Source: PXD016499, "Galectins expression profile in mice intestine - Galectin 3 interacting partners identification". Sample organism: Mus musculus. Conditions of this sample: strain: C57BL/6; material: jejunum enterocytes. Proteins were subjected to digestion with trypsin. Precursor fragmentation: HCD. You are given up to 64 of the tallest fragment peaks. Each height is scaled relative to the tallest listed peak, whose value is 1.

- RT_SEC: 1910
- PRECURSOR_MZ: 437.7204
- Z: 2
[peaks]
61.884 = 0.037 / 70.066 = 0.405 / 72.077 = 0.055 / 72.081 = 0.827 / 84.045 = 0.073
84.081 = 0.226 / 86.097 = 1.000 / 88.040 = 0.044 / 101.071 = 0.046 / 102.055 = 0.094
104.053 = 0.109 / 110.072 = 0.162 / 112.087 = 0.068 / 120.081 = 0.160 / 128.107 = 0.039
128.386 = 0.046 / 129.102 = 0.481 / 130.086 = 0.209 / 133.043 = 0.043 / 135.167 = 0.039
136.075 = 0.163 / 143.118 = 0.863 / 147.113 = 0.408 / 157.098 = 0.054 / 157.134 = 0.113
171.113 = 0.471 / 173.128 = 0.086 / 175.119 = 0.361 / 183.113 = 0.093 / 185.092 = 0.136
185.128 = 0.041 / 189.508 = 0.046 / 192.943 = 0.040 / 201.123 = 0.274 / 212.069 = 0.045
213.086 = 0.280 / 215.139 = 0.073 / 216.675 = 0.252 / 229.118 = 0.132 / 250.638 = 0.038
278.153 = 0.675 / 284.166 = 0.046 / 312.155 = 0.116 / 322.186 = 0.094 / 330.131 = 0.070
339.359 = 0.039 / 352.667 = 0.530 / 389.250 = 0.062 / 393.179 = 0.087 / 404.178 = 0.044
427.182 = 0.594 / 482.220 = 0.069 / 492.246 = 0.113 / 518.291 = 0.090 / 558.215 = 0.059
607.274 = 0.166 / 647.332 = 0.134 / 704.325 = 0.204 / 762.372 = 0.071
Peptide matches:
1) VAPDVDMK: 0.99
Mods: none
Calculated monoisotopic mass: 873.4266 Da
Mass error: -0.4 ppm
Cleavages seen: 6 of 7
Protein's organism: Mus musculus
Observed mass: 873.426 Da
Order taken from the database: V1-A2
Fragment matches:
70.066  Imm-P
72.081  Imm-V
84.081  Imm-K-NH3
88.040  Imm-D
104.053  Imm-M
129.102  y1-H2O
130.086  y1-NH3
143.118  a2
147.113  y1
171.113  b2
185.092  internal-PD-CO
213.086  internal-PD
278.153  y2
312.155  internal-PDV
330.131  internal-DVD
352.667  y6^2+
393.179  y3
427.182  internal-PDVD
492.246  y4
607.274  y5
704.325  y6